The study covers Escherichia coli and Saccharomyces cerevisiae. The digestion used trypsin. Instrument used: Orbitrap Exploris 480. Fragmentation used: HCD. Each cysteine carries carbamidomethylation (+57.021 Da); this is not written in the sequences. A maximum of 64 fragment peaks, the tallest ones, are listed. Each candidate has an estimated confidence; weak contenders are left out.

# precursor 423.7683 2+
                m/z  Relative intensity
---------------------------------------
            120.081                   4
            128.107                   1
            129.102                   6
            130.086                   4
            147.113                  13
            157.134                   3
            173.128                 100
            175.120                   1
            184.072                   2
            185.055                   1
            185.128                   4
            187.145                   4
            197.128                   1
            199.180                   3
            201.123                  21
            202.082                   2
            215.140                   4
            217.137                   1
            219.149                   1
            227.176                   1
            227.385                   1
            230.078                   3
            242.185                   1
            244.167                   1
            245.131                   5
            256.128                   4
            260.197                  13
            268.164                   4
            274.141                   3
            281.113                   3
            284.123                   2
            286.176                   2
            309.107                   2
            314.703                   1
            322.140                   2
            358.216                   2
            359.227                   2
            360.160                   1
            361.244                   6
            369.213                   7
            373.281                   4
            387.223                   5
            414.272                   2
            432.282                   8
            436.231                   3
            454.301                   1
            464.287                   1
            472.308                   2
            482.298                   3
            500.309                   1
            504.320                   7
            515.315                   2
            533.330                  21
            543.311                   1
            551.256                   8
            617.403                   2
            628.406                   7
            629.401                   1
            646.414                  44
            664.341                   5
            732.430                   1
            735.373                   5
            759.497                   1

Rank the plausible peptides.
- SLLTATLK [99%]

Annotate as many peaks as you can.
173.128: a2, 646.414: y6, 201.123: b2, 533.330: y5, 260.197: y2, 147.113: y1, 432.282: y4, 628.406: y6-H2O, 361.244: y3, 129.102: y1-H2O, 387.223: int LTAT, 130.086: y1-NH3, 256.128: int TAT-H2O, 187.145: int LT-CO, 268.164: int LTA-H2O, 215.140: int LT, 274.141: int TAT, 199.180: int LL-CO, 515.315: y5-H2O, 414.272: y4-H2O, 286.176: int LTA, 197.128: int LT-H2O, 227.176: int LL, 759.497: y7, 314.703: y6-H2O^2, 242.185: y2-H2O

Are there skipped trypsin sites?
Zero.